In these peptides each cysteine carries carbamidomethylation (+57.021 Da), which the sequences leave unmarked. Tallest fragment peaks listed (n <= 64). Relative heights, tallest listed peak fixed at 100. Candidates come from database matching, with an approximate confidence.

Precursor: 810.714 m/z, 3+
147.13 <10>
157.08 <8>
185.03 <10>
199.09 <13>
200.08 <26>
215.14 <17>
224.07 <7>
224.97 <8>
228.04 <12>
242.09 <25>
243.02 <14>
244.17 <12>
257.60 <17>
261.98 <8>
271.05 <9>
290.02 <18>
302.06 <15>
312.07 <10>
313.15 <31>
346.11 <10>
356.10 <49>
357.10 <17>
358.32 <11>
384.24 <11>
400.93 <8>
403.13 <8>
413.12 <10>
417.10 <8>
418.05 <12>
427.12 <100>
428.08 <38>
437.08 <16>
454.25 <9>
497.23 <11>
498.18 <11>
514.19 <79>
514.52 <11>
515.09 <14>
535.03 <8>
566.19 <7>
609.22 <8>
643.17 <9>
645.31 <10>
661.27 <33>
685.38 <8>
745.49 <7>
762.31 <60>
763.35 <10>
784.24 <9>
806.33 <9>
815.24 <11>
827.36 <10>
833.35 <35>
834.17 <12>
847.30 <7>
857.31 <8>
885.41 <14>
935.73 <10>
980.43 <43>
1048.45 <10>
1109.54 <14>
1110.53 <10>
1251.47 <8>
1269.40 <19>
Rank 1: LELEDEGVYICEFATFPAGNR
Chance of being right: 0.99
Could also be: none close
Elemental formula: C108H160N26O36S; Backbone bonds with an ion: 11 of 20; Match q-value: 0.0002; Observed mass: 2429.120 Da
Ion assignments: {"157.08": "y1-H2O", "215.14": "a2", "224.97": "b2-H2O", "257.60": "y5 2+", "271.05": "y2-H2O", "346.11": "y3", "356.10": "b3", "357.10": "b3 isotope", "417.10": "y4", "514.19": "y5", "661.27": "y6", "762.31": "y7", "763.35": "y7 isotope", "833.35": "y8", "834.17": "y8 isotope", "857.31": "a8", "885.41": "b8 or b15 2+", "980.43": "y9", "1048.45": "b9", "1109.54": "y10", "1110.53": "y10 isotope", "1251.47": "y11-H2O", "1269.40": "y11"}

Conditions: Peptides were generated by digestion with trypsin. Tandem mass spectra were obtained by HCD. Fragments were measured at unit resolution, so match them within 0.5 m/z.